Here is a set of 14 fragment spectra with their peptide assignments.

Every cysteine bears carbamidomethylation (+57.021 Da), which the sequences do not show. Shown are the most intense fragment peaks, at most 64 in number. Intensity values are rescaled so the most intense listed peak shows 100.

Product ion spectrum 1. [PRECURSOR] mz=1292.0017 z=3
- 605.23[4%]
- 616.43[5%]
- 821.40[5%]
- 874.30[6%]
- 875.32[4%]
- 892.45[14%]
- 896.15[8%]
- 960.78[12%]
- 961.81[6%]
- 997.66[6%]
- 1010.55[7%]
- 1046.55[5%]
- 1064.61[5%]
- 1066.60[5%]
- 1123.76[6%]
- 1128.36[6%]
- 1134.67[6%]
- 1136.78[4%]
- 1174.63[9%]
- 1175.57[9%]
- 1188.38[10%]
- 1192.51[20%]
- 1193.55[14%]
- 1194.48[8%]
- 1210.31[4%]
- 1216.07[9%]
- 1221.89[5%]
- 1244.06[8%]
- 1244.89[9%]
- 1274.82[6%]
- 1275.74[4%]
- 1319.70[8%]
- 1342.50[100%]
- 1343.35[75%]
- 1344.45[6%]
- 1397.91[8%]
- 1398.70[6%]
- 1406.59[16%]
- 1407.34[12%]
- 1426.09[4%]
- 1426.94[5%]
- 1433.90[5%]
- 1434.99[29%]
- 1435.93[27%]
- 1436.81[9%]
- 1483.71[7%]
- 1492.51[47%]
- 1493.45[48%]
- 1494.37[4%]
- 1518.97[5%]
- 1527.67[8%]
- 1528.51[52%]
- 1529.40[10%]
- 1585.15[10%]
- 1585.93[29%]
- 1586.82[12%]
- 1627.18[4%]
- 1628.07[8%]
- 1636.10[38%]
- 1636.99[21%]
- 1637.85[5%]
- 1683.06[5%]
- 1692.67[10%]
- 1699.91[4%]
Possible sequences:
#1 LVTYQTDANGQPVNQILVEAATDIGKELYLGAVVDR: 0.90
Identified fragments: y6+ (616.43) | y10+ (1134.67) | y12+ (1319.70) | y17++ (896.15) | y18++ (960.78) | y20++ (1066.60) | y23++ (1244.06) | y25++ (1342.50) | y26++ (1406.59) | y27++ (1434.99) | y30++ (1585.15) | b5+ (605.23) | b7+ (821.40) | b10-NH3+ (1046.55) | b11-NH3+ (1174.63) | y8+ or b8+ (892.45)

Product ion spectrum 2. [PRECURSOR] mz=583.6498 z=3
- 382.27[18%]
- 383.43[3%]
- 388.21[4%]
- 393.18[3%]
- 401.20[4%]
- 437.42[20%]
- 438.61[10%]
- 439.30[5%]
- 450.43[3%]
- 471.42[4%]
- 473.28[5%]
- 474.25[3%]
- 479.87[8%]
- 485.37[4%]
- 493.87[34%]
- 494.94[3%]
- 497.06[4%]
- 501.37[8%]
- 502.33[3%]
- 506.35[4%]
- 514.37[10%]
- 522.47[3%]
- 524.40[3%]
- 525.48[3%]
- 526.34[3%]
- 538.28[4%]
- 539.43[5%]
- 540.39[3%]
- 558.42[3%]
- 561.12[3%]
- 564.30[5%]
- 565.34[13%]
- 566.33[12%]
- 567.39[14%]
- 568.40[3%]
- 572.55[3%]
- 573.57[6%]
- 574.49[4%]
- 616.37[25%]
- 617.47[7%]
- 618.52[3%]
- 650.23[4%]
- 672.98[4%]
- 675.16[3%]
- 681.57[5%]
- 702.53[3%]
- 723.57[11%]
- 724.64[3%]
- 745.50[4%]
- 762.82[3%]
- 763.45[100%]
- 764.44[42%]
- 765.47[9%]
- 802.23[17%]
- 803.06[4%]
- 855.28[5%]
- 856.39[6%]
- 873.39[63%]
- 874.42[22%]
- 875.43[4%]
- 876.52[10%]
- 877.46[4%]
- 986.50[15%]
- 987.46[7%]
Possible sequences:
#1 TGIEISSNAIFDIQIK: 0.99
Identified fragments: y3+ (388.21) | y4+ (501.37) | y5+ (616.37) | y6+ (763.45) | y6++ (382.27) | y7+ (876.52) | b4+ (401.20) | b5+ (514.37) | b9+ (873.39) | b9++ (437.42) | b10+ (986.50) | b10++ (493.87) | b11++ (567.39) | y4+ 13C (502.33) | y5+ 13C (617.47) | y6+ 13C (764.44) | b9+ 13C (874.42) | y7+ 13C (877.46) | b10+ 13C (987.46)

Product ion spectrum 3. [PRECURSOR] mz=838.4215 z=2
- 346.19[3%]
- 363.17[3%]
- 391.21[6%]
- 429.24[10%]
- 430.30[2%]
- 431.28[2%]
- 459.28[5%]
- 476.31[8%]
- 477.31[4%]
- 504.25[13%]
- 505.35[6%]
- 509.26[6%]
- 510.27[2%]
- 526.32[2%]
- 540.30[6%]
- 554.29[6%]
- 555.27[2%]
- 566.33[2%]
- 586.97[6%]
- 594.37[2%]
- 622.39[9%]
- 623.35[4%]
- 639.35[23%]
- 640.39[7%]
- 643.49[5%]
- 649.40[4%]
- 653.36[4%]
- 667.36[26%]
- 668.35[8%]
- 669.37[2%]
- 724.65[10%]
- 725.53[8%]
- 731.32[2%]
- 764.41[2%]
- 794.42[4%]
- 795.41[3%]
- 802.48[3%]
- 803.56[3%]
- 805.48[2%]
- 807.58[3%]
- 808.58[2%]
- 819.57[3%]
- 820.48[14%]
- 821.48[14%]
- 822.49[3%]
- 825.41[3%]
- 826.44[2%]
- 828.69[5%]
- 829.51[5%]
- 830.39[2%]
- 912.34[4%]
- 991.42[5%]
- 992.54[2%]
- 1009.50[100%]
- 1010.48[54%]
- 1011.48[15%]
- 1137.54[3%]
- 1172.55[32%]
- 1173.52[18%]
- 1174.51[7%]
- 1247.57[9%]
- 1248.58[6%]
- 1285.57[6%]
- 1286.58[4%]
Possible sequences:
#1 GGIYLYPSTASHPQGK: 0.99
Identified fragments: y4+ (429.24) | y5+ (566.33) | y6+ (653.36) | y8+ (825.41) | y10+ (1009.50) | y11+ (1172.55) | y12+ (1285.57) | b4+ (391.21) | b5+ (504.25) | b6+ (667.36) | b7+ (764.41) | b12+ (1247.57) | y10-H2O+ (991.42) | b6-H2O+ (649.40) | a4+ (363.17) | a5+ (476.31) | a6+ (639.35) | prec-H2O++ (829.51) | y4+ 13C (430.30) | b6+ 13C (668.35) | y10+ 13C (1010.48) | y11+ 13C (1173.52) | b12+ 13C (1248.58) | y12+ 13C (1286.58)

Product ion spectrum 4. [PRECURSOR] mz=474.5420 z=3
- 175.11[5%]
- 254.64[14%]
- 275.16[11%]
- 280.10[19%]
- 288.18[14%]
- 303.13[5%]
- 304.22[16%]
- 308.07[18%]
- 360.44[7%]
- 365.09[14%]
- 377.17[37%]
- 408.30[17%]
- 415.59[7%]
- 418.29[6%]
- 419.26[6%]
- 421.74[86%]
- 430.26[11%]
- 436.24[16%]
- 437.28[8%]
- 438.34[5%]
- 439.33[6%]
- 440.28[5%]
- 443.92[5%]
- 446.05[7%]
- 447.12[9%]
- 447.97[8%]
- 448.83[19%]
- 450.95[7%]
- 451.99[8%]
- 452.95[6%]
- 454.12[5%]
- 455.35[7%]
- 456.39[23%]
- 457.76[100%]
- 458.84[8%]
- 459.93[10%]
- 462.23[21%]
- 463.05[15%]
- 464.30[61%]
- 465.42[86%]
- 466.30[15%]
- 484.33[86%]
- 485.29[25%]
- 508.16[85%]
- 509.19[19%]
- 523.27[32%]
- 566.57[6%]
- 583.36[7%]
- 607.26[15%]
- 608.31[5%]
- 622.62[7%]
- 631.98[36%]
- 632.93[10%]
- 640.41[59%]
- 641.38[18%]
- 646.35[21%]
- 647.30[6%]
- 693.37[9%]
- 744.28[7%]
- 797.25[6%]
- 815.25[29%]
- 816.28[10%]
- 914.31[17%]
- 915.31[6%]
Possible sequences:
#1 ENELEEAVMSDR: 0.99
Identified fragments: y1+ (175.11) | y3+ (377.17) | y4+ (508.16) | y4++ (254.64) | y5+ (607.26) | y5++ (304.22) | b6+ (744.28) | b7+ (815.25) | b7++ (408.30) | b8+ (914.31) | b8++ (457.76) | b9++ (523.27) | b7-H2O+ (797.25) | b8-H2O++ (448.83) | y4+ 13C (509.19) | y5+ 13C (608.31) | b7+ 13C (816.28) | b8+ 13C (915.31)

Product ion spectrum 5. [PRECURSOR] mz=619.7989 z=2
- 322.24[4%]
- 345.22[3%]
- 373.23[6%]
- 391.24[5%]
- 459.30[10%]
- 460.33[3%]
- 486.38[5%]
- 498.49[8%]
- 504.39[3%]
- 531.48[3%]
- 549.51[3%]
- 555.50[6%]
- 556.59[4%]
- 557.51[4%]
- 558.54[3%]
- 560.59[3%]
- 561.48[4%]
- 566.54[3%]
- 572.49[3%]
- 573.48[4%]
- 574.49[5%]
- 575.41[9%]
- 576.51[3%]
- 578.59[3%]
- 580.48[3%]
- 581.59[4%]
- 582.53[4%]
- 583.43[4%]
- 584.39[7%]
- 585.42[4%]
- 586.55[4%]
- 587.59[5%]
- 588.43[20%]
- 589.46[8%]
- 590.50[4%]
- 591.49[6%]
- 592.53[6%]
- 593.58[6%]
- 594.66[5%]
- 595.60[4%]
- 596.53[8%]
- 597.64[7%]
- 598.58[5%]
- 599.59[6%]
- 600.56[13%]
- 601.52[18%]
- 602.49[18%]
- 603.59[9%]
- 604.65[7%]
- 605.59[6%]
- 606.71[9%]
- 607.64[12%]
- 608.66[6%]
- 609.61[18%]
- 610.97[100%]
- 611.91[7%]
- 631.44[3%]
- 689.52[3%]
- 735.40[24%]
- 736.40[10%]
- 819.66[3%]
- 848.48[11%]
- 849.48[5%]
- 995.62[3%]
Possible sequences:
#1 ENFLFEHFR: 0.99
Identified fragments: y2+ (322.24) | y3+ (459.30) | y4+ (588.43) | y5+ (735.40) | y6+ (848.48) | y7+ (995.62) | b3+ (391.24) | b4+ (504.39) | b3-H2O+ (373.23) | prec-H2O++ (610.97) | y3+ 13C (460.33) | y4+ 13C (589.46) | y5+ 13C (736.40) | y6+ 13C (849.48)

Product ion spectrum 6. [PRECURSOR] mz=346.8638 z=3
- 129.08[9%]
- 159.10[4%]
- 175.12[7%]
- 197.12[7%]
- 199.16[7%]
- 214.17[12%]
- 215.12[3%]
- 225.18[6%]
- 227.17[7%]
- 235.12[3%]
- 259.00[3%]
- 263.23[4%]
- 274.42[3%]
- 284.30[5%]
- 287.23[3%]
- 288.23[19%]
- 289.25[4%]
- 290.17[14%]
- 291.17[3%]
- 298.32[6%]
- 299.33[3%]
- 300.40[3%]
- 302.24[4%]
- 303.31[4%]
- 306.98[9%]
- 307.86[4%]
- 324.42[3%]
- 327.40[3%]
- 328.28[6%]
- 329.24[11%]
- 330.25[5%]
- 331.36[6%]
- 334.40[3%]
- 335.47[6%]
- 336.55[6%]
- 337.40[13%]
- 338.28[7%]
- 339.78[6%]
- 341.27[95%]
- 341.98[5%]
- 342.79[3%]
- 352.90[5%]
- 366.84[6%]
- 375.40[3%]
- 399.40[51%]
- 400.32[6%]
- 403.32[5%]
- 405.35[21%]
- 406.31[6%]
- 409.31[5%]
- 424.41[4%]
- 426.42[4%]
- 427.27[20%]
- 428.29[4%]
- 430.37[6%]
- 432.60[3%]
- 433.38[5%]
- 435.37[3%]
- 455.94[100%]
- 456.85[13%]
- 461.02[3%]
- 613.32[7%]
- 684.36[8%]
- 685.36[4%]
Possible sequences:
#1 KLLAWHDR: 0.99
Identified fragments: y1+ (175.12) | y2+ (290.17) | y3+ (427.27) | y4+ (613.32) | y5+ (684.36) | y6++ (399.40) | y7++ (455.94) | b4+ (426.42) | b2-NH3+ (225.18) | b5++ or y4++ (306.98) | prec-H2O+++ (341.27) | immonium W (159.10) | y3+ 13C (428.29) | y5+ 13C (685.36)

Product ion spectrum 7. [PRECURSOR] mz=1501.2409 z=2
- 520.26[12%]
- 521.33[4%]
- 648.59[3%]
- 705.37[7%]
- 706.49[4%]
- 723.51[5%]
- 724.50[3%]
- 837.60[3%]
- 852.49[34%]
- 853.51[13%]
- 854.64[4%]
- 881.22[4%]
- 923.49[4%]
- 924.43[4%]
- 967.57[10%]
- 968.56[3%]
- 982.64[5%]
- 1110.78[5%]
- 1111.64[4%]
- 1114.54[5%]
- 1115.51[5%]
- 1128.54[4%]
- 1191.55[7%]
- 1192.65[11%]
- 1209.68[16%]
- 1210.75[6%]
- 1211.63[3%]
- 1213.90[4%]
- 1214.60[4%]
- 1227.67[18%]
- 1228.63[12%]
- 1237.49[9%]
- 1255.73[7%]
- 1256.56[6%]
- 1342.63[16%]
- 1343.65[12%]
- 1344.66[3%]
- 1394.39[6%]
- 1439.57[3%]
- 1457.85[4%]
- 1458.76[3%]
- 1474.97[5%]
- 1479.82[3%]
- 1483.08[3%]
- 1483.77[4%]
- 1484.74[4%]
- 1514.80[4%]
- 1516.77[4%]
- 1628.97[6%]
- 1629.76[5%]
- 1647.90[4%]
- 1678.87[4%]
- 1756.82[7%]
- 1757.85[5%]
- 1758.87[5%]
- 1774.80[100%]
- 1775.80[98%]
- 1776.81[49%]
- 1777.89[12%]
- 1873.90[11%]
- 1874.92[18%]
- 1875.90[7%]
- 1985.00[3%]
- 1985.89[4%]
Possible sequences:
#1 TLAQDVLGTTQVPYGDEVFDFGKPFEK: 0.99
Identified fragments: y4+ (520.26) | y6+ (705.37) | y7+ (852.49) | y8+ (967.57) | y9+ (1114.54) | y11+ (1342.63) | y13+ (1514.80) | y15+ (1774.80) | y16+ (1873.90) | y22++ (1237.49) | y25++ (1394.39) | b11+ (1128.54) | b12+ (1227.67) | y15-H2O+ (1756.82) | y17-NH3+ (1985.00) | b7-H2O+ (723.51) | b10-H2O+ (982.64) | b12-H2O+ (1209.68) | a15+ (1516.77) | y4+ 13C (521.33) | y6+ 13C (706.49) | y7+ 13C (853.51) | y8+ 13C (968.56) | y9+ 13C (1115.51) | b12+ 13C (1228.63) | y11+ 13C (1343.65) | y15+ 13C (1775.80) | y17-NH3+ 13C (1985.89)

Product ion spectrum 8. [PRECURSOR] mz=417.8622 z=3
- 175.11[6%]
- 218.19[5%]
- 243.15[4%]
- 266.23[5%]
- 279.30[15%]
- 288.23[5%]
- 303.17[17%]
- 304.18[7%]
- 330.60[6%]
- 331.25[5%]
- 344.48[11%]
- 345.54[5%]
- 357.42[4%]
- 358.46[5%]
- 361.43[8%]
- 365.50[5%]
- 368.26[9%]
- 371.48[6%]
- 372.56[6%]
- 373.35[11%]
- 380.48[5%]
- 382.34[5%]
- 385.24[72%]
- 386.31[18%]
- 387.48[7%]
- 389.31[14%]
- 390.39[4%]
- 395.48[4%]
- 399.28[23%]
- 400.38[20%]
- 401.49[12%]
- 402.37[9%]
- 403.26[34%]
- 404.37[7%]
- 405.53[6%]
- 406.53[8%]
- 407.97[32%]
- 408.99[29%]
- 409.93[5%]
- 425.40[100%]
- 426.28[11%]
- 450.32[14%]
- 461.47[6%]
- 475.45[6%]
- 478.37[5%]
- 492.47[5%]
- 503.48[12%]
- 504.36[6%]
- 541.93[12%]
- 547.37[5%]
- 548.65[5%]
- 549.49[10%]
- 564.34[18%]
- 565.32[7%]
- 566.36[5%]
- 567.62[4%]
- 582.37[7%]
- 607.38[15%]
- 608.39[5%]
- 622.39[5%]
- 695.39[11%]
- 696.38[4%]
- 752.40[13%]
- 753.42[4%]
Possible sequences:
#1 HQHPGMNFGAR: 0.99
Identified fragments: y1+ (175.11) | y3+ (303.17) | y4+ (450.32) | y5+ (564.34) | y6+ (695.39) | y7+ (752.40) | y8++ (425.40) | b2+ (266.23) | b3+ (403.26) | b5++ (279.30) | b3-H2O+ (385.24) | b3-H2O+ 13C (386.31) | b3+ 13C (404.37) | y5+ 13C (565.32) | y6+ 13C (696.38) | y7+ 13C (753.42)

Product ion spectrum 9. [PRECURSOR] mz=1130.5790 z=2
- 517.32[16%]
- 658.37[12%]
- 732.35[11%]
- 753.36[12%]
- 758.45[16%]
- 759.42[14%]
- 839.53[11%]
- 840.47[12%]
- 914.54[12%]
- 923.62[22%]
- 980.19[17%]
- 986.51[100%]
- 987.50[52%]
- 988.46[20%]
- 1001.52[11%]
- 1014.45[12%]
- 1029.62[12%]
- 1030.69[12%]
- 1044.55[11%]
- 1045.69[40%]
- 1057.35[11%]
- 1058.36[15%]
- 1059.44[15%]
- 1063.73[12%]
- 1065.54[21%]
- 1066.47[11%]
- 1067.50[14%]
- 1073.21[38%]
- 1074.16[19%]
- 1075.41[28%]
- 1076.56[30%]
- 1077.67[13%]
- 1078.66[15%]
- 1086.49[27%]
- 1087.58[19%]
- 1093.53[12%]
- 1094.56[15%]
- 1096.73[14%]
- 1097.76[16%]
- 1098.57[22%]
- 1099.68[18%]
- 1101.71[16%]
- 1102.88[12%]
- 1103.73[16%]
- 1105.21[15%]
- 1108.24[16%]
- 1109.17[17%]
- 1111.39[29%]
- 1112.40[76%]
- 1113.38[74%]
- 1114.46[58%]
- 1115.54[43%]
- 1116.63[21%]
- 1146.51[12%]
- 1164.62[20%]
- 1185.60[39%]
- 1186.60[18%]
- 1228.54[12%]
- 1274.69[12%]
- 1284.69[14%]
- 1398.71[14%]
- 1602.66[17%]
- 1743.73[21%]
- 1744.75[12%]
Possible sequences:
#1 DSVINEGFNVAKPWADAVISK: 0.99
Identified fragments: y5+ (517.32) | y9+ (986.51) | y11+ (1185.60) | y12+ (1284.69) | y13+ (1398.71) | y15+ (1602.66) | y17++ (923.62) | y18++ (980.19) | y19++ (1029.62) | y20++ (1073.21) | b6+ (658.37) | b10+ (1075.41) | b11+ (1146.51) | b12+ (1274.69) | b16+ (1743.73) | b10-NH3+ (1058.36) | y9+ 13C (987.50) | y11+ 13C (1186.60) | b16+ 13C (1744.75)

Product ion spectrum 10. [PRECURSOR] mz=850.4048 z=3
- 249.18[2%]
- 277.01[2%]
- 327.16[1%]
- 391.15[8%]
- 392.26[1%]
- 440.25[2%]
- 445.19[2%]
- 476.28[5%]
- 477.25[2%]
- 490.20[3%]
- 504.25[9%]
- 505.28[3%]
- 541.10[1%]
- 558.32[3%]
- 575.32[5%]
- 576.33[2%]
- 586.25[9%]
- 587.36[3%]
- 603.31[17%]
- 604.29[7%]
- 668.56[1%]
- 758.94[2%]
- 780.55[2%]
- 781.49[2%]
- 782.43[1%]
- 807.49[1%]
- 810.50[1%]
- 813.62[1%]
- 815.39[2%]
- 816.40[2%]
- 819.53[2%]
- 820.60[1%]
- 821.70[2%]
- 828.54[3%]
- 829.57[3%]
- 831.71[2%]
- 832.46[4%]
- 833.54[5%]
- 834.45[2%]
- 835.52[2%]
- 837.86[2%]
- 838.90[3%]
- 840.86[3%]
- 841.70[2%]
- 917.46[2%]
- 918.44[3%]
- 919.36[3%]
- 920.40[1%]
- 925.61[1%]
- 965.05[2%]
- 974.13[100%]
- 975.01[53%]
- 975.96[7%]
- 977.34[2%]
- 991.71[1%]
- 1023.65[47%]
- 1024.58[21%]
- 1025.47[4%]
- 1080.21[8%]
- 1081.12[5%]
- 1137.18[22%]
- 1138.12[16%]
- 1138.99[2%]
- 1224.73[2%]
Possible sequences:
#1 LYNIVPYGIDESGKIDYDEM[Oxidation]AK: 0.90
Identified fragments: y14++ (815.39) | y17++ (974.13) | y18++ (1023.65) | y19++ (1080.21) | y20++ (1137.18) | b3+ (391.15) | b4+ (504.25) | b5+ (603.31) | y17-H2O++ (965.05) | b5-NH3+ (586.25) | b3+ 13C (392.26) | b4+ 13C (505.28) | b5-NH3+ 13C (587.36) | b5+ 13C (604.29)

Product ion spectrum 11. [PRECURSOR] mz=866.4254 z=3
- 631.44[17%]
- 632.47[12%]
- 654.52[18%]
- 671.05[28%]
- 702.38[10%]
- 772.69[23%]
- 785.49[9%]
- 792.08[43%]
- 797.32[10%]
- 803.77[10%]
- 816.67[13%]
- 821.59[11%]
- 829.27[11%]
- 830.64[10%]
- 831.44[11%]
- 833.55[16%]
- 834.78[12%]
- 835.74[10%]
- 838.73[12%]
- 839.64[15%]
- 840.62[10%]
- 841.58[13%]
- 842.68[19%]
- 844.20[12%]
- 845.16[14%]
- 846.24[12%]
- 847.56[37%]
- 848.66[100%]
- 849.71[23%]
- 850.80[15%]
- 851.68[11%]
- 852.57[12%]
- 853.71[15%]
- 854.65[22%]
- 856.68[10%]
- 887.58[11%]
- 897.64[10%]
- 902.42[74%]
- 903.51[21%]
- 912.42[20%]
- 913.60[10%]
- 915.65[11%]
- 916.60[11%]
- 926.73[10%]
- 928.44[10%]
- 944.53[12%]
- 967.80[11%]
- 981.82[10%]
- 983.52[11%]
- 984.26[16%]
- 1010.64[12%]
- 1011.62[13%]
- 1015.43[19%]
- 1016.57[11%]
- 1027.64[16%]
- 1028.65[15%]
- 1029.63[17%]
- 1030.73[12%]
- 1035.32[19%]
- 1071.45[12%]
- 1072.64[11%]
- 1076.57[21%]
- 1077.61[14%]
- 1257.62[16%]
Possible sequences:
#1 SPAGAIQFEAVDAPDIIPDPFDPSK: 0.90
Identified fragments: y8+ (902.42) | y9+ (1015.43) | y12++ (671.05) | b11+ (1071.45) | b13+ (1257.62) | b16++ (792.08) | b17++ (848.66) | b21++ (1076.57) | y8+ 13C (903.51) | y9+ 13C (1016.57)

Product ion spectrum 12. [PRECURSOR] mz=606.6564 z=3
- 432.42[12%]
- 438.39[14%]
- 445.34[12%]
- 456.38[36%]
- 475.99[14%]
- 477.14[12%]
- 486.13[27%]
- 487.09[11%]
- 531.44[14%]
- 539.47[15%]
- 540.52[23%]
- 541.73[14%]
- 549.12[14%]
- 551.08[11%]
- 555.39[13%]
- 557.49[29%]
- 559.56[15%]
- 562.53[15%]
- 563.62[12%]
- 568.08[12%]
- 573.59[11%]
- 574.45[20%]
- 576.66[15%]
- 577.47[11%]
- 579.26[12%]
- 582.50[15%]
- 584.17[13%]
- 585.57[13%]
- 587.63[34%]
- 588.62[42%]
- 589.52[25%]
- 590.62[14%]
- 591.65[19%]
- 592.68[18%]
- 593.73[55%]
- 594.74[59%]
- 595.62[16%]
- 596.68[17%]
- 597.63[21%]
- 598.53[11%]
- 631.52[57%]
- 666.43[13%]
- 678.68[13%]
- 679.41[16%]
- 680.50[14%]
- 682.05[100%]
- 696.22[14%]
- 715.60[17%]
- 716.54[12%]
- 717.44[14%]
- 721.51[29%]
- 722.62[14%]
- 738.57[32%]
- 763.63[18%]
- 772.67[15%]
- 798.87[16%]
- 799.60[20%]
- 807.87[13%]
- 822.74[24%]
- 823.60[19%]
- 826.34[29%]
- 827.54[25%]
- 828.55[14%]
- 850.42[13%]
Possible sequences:
#1 GATLLTPNLSEFEAVAGK: 0.90
Identified fragments: y5+ (445.34) | y6+ (574.45) | y7+ (721.51) | y8+ (850.42) | y12++ (631.52) | y13++ (682.05) | y14++ (738.57) | b5+ (456.38) | b15++ (772.67) | y7+ 13C (722.62)

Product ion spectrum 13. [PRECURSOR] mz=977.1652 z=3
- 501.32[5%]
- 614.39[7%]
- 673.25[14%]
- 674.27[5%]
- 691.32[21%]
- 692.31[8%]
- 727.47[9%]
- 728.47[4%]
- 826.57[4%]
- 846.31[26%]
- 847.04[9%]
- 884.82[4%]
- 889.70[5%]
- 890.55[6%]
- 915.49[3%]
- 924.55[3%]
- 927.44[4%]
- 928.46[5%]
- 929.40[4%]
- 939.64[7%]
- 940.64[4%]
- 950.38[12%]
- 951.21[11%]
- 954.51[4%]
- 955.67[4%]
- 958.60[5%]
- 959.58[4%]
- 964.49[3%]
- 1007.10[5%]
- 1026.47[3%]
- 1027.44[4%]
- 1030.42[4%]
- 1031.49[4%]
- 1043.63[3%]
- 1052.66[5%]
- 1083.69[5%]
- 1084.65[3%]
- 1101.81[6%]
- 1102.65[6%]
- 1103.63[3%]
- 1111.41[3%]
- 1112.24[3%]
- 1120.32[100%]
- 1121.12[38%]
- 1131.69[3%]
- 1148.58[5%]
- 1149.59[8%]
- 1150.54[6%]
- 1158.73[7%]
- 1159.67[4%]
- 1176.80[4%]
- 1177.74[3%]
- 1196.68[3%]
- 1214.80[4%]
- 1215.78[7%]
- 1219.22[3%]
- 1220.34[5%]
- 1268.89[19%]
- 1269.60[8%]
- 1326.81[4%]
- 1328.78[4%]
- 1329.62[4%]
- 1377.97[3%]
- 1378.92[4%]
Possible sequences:
#1 DYDPSLPELPHDPEQIEQVLLNIVR: 0.99
Identified fragments: y4+ (501.32) | y5+ (614.39) | y7+ (826.57) | y8+ (954.51) | y9+ (1083.69) | y10+ (1196.68) | y16++ (950.38) | y17++ (1007.10) | y19++ (1120.32) | y20++ (1176.80) | y21++ (1220.34) | y22++ (1268.89) | y22+++ (846.31) | b6+ (691.32) | b9+ (1030.42) | b18++ (1052.66) | b20++ (1158.73) | b23++ (1328.78) | b6-H2O+ (673.25) | b20-H2O++ (1149.59) | y6+ or y12++ (727.47) | b6-H2O+ 13C (674.27) | b6+ 13C (692.31) | y9+ 13C (1084.65)

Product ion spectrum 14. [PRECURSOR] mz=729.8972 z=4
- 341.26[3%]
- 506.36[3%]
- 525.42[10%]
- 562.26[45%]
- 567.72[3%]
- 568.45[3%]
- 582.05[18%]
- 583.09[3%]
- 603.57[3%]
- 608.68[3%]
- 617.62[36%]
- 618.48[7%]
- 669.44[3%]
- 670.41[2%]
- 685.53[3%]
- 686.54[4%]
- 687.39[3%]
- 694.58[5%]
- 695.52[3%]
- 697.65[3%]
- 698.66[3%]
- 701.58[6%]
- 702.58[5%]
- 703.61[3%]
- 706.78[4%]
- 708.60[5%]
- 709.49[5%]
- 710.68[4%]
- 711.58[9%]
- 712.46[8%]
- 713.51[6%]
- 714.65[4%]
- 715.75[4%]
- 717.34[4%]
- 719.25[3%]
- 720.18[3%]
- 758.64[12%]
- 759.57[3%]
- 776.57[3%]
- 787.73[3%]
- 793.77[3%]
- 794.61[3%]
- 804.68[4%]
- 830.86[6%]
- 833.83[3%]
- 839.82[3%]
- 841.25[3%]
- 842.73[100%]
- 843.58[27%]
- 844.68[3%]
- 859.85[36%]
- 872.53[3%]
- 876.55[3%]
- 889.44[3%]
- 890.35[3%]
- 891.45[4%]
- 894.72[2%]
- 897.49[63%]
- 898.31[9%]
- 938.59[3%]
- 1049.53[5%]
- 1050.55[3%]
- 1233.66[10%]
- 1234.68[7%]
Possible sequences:
#1 NLLSEEILHLAPAGAFNLHGSLLPAYR: 0.99
Identified fragments: y4+ (506.36) | y8+ (876.55) | y14++ (758.64) | y16++ (842.73) | y16+++ (562.26) | y24+++ (859.85) | y25+++ (897.49) | b3+ (341.26) | b9++ (525.42) | b10++ (582.05) | b11+ (1233.66) | b11++ (617.62) | b13++ (701.58) | b11+ 13C (1234.68)

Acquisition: Cleavage enzyme: trypsin. The instrument used was LTQ Orbitrap Velos. Low-resolution MS/MS; allow 0.5 m/z on fragment masses.